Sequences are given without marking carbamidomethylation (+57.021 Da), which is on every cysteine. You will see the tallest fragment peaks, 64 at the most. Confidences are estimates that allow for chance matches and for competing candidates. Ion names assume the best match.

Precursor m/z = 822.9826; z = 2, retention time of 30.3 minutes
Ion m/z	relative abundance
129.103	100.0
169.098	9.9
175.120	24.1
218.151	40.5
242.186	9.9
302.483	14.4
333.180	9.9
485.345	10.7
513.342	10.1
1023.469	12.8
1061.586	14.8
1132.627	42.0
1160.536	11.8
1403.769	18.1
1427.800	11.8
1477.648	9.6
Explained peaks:
218.151 y2 +AK
333.180 y3 +D
1061.586 y10
1132.627 y11 +A
1403.769 y14 +SAI
242.186 b2 +KL
513.342 b5 +SAI
1427.800 b14
129.103 y1-H2O
485.345 a5
Sequence: KLSAIAESATLKVDAK
Confidence: highly likely, 90%
Alternatives: n/a
Modifications: none
Monoisotopic mass: 1643.9458 Da
Precursor error: +3.0 ppm
Matched intensity: 76%
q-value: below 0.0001
Stretches of unproven order: K1-L2, S3-I5, E7-V13, A15-K16

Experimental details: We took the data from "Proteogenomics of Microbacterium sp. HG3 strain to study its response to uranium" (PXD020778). The sample is from Microbacterium sp. Experimental condition: strain: HG3. Digest: trypsin. For these measurements the instrument was Q Exactive HF.